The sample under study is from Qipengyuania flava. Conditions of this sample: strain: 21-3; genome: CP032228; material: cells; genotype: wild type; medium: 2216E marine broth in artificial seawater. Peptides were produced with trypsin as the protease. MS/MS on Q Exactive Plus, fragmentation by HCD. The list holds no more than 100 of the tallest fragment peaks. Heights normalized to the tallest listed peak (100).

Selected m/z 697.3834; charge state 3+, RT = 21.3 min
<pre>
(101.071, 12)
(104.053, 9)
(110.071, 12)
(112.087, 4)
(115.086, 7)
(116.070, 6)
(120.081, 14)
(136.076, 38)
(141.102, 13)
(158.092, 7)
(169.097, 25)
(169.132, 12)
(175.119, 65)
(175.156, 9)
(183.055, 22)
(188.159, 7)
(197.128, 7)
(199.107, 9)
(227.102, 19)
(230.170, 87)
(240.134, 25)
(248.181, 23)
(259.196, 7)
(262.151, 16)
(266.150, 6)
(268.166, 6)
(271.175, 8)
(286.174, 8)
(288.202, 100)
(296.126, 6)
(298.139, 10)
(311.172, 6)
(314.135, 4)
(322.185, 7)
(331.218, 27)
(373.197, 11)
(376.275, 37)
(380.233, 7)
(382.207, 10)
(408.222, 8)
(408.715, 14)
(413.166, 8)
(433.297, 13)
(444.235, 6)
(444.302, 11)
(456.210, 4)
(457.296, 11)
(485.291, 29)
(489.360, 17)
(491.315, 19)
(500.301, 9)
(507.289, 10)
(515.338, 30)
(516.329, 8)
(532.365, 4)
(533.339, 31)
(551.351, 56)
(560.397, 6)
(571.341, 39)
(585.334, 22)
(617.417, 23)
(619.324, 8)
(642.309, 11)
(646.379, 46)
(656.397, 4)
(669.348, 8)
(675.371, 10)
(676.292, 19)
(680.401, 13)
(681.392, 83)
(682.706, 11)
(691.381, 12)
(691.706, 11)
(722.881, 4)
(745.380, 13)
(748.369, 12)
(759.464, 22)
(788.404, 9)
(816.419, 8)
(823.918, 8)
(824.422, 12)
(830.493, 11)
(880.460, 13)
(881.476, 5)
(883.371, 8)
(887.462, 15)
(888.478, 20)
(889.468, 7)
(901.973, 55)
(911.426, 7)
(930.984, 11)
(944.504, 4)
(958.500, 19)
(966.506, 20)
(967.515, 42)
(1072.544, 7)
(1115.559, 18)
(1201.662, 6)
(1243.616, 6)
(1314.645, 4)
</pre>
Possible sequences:
  [TMT6plex]-TLAMIAQGGGGYRPAEIR 0.99
PTMs: a TMT 6/10/11-plex tag on the N-terminus
Chemical formula: C88[13C]4H153N26[15N]O26S
Precursor error: -1.0 ppm
Share of listed intensity explained: 40%
Protein match: Efflux RND transporter periplasmic adaptor subunit (D0Y83_08940, A0A222EWW9)
Location: 349-366
Residues the ladder does not order: Q7-R13, P14-E16
Fragment ions: y1 at 175.119 | y2 at 288.202 | y5 at 585.334 | y14^2 at 722.881 | y15^2 at 788.404 | y16^2 at 823.918 | y17^2 at 880.460 | b1 at 331.218 | b2 at 444.302 | b3 at 515.338 | b4 at 646.379 | b5 at 759.464 | b6 at 830.493 | b16^2 at 901.973 | y1-NH3 at 158.092 | y2-NH3 at 271.175 | y7-NH3^2 at 444.235 | y11-NH3 at 1115.559 | y12-NH3 at 1243.616 | y13-NH3 at 1314.645 | prec-H2O^3 at 691.381 | prec-NH3^3 at 691.706 | internal PAE at 298.139 | imm(Q) at 101.071 | imm(M) at 104.053 | imm(R-NH3) at 112.087 | imm(Y) at 136.076 | whole tag at 230.170 | y16^2 M+1 at 824.422